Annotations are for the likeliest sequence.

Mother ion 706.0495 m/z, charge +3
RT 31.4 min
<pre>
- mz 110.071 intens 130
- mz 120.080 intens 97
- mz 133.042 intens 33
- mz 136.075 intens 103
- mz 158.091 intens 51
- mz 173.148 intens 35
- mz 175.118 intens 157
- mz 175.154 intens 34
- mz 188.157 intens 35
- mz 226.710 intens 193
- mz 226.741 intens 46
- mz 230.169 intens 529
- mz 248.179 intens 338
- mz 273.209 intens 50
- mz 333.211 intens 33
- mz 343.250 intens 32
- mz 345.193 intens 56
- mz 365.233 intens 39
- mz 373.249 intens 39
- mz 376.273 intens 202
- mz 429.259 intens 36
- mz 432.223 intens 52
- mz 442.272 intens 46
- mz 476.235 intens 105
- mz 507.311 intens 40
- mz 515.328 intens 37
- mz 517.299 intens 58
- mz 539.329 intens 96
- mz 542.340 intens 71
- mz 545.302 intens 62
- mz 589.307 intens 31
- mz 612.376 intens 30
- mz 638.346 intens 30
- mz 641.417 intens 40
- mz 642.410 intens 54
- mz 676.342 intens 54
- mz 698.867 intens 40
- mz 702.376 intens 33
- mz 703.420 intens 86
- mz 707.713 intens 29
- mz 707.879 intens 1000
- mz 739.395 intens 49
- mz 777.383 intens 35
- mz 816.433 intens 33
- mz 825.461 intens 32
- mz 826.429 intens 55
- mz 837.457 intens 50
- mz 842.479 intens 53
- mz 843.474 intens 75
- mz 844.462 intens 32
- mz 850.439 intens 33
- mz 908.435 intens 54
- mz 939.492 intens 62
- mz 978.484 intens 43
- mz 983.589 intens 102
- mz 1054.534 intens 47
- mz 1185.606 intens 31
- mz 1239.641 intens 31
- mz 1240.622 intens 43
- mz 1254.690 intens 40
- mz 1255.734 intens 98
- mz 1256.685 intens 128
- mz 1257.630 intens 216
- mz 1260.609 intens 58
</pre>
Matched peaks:
mz,ion
175.118,y1
373.249,y3
545.302,y5
816.433,y8
844.462,y16++
908.435,y17++
429.259,b2
542.340,b3
641.417,b4
842.479,b6
158.091,y1-NH3
1256.685,y12-H2O
1257.630,y12-NH3
825.461,b6-NH3
273.209,a1
133.042,Imm-C(cam)
230.169,intact tag
Sequence: [TMT6plex]-AQLVSNINAC[Carbamidomethyl]TAVGDVVR - fairly high, 90%
Chemical formula: C86[13C]4H155N26[15N]O29S
Calculated monoisotopic mass: 2115.1309 Da
Precursor error: -2.0 ppm
Bond coverage: 9 of 17
Order not fixed by the main ion series: S5-N6, I7-C10, T11-V13, G14-D15

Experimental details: The specimen is from Arabidopsis thaliana. Digestion enzyme: trypsin. MS2 spectra: HCD, acquired on Q Exactive.